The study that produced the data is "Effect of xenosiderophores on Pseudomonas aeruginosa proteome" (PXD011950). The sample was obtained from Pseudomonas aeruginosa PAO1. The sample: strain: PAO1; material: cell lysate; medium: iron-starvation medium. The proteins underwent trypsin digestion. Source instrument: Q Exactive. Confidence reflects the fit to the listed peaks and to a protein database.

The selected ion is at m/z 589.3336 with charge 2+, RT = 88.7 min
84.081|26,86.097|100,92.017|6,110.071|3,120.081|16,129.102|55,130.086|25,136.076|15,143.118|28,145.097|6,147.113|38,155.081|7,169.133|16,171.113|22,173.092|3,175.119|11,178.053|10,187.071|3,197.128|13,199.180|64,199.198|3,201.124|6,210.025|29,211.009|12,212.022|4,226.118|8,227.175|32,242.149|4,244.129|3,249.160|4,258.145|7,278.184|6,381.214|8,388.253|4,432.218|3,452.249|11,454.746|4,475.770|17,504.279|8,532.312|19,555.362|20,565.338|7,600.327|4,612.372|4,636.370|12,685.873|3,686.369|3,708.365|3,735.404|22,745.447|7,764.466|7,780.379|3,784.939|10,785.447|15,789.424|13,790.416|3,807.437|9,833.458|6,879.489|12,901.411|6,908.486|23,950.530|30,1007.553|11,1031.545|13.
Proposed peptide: GLVTFRDIEK
Reliability: 99%
Molecular formula: C53H88N14O16
Calculated monoisotopic mass: 1176.6503 Da
Error: +2.0 ppm
Explained intensity: 44%
Cleavages seen: 5 of 9
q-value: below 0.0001
Protein match: Inosine-5'-monophosphate dehydrogenase (guaB, Q9HXM5)
Residues: 193-202
Order not fixed by the main ion series: G1-L2, F5-D7, I8-E9
Peak annotations: imm K-NH3 at 84.08, imm L/I at 86.10, imm F at 120.08, y1-H2O at 129.10, y1-NH3 at 130.09, a2 at 143.12, y1 at 147.11, b2 at 171.11, y2-H2O at 258.15, y7(2+) at 454.75, y8(2+) at 504.28, b7 at 789.42, y6-NH3 at 790.42, y6 at 807.44, y7 at 908.49, y8 at 1007.55, b9 at 1031.55
Likely interfering peptide: LLADKAIASFK [z=2] - b2 at 227.18, y3 at 381.21, y4 at 452.25, y5 at 565.34, b6 at 612.37, y6 at 636.37, y7 at 764.47, y8 at 879.49, y9 at 950.53